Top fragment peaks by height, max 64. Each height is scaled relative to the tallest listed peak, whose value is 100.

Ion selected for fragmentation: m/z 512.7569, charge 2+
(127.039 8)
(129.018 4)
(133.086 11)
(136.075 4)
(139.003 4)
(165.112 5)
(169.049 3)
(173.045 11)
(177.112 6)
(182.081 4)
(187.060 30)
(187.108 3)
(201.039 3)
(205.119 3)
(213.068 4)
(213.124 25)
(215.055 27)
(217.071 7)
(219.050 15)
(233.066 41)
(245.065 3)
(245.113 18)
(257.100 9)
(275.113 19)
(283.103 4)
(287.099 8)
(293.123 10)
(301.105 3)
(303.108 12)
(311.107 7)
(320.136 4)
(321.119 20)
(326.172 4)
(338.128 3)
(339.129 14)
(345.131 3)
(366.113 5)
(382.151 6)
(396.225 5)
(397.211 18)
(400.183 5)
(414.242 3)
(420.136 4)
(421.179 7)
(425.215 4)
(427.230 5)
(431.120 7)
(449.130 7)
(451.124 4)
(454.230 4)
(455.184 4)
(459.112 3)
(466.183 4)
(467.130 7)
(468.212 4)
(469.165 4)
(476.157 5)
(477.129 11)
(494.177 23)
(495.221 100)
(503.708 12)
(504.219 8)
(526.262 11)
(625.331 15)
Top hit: GDNLVTRSY
Est. probability: 90%
PTMs: none | Chemical formula: C43H69N13O16 | Calculated mass: 1023.4985 Da | Intensity explained: 8% | Bond coverage: 5 of 8 | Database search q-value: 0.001 | From protein: Prelamin-A/C (LMNA, P02545) | Location: 638-646 | Observed mass: 1023.499 Da | Residues the ladder does not order: G1-N3, R7-S8
Fragment ions: y1 +Y 182.081, y3 +RS 425.215, y4 +T 526.262, y5 +V 625.331, b3 +GDN 287.099, b4 +L 400.183, imm Y 136.075

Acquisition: Sample source (organism): Homo sapiens. Sample conditions: strain: A375; material: melanoma cells; genotype: wild type; extract: MHC class I immunopeptides (mild acid elution); method: Orbitrap Astral, data dependent acquisition. No digest: the peptides were measured without adding a protease. For these spectra the fragmentation method was HCD.